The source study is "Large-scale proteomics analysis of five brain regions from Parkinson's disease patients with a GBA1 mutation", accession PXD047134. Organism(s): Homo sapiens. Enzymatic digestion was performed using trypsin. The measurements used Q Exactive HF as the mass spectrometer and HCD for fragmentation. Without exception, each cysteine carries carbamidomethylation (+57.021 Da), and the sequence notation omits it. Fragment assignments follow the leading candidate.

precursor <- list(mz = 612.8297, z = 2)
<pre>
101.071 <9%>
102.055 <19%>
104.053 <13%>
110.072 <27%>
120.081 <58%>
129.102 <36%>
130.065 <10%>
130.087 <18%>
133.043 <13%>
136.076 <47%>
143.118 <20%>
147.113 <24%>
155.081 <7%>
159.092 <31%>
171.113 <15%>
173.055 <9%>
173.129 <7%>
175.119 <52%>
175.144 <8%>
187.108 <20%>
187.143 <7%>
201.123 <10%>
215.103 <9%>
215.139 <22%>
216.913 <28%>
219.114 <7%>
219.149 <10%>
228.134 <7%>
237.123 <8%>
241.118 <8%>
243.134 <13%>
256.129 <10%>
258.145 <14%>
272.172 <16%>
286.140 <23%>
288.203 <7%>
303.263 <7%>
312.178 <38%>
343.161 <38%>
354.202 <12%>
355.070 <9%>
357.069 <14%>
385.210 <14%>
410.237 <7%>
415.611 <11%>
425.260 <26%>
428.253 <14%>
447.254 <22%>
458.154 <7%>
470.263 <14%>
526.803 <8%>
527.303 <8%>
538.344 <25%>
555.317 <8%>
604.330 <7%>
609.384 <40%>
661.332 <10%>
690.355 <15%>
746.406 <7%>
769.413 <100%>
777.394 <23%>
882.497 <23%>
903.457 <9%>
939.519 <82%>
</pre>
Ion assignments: 110.072: imm H; 133.043: imm C(cam); 143.118: int(GL-CO); 171.113: int(GL); 173.055: b2; 175.119: y1; 228.134: int(GLG); 258.145: a3; 286.140: b3; 312.178: y2; 343.161: b4; 385.210: y6²⁺; 425.260: y3; 470.263: y8²⁺; 526.803: y9²⁺; 527.303: y9²⁺ 13C; 538.344: y4; 555.317: y10²⁺; 609.384: y5; 769.413: y6; 882.497: y7; 939.519: y8
Best hit: DGLGLCALIHR
Estimated probability: 0.99
Molecular formula: C52H89N17O15S
Backbone bonds with an ion: 10 of 10
Protein match: Alpha-actinin-2 (ACTN2, P35609)
Residues: 182-192
Neutral mass: 1223.645 Da
Stretches of unproven order: none